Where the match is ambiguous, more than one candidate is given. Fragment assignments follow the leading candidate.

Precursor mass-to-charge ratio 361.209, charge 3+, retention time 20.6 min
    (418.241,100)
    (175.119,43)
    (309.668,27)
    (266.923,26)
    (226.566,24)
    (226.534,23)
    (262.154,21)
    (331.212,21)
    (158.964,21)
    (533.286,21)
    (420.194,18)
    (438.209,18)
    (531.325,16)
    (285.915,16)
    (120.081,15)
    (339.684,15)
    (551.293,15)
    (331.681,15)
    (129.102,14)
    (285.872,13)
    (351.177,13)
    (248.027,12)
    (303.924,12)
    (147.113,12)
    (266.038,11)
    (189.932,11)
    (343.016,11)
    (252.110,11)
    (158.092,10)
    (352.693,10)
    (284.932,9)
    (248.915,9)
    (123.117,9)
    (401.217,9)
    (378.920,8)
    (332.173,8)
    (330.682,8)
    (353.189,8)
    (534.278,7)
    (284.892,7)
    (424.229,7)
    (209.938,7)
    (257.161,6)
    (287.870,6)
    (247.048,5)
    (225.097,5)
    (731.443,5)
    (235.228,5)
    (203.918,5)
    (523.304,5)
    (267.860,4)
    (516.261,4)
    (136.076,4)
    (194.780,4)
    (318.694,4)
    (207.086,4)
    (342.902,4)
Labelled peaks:
m/z 175.12: y1
m/z 331.21: y3
m/z 418.24: y4
m/z 531.33: y5
m/z 731.44: y7
m/z 351.18: b3
m/z 438.21: b4
m/z 551.29: b5
m/z 158.09: y1-NH3
m/z 257.16: y2-NH3
m/z 401.22: y4-NH3
m/z 420.19: b4-H2O
m/z 533.29: b5-H2O
Top candidate: VNHSIISGVR - 0.99
Mods: none
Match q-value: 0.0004
Residues the ladder does not order: V1-H3, G8-V9

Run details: Organism of origin: Fomitopsis pinicola. The sample was digested using trypsin. Acquisition instrument: Orbitrap Exploris 480.